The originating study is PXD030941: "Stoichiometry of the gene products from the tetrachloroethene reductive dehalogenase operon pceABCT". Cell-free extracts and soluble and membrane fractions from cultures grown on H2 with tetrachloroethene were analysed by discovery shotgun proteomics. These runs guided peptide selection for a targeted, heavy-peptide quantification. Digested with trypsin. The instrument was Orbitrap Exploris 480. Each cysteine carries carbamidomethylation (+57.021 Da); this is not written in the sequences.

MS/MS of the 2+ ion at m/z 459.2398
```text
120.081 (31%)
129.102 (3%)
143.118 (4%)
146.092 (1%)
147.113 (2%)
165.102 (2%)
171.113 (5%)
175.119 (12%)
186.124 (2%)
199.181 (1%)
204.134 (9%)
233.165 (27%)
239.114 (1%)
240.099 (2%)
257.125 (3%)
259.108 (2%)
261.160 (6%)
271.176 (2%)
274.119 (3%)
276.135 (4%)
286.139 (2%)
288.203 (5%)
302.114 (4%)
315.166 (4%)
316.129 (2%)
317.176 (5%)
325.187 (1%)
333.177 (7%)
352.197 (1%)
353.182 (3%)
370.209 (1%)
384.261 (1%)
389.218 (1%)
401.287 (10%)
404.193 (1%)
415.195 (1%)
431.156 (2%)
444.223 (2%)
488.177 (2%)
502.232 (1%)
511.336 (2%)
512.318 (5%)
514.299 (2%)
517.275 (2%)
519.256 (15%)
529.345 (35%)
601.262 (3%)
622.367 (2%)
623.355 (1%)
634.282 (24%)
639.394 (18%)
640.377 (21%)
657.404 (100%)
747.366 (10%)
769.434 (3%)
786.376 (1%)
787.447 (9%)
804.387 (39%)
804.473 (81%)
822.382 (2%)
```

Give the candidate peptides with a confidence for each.
* LGIDWEGK	0.99

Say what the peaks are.
129.102 y1-H2O, 143.118 a2, 147.113 y1, 171.113 b2, 186.124 y2-H2O, 204.134 y2, 286.139 int(GID), 315.166 y3-H2O, 333.177 y3, 415.195 int(IDW), 431.156 int(DWE), 488.177 int(DWEG), 502.232 y4-NH3, 519.256 y4, 634.282 y5, 747.366 y6, 786.376 y7-H2O, 804.387 y7
Likely also present: IFQQLIR/2 at m/z 459.28, with 175.119 y1, 261.160 b2, 288.203 y2, 389.218 b3, 401.287 y3, 517.275 b4, 529.345 y4, 657.404 y5, 804.473 y6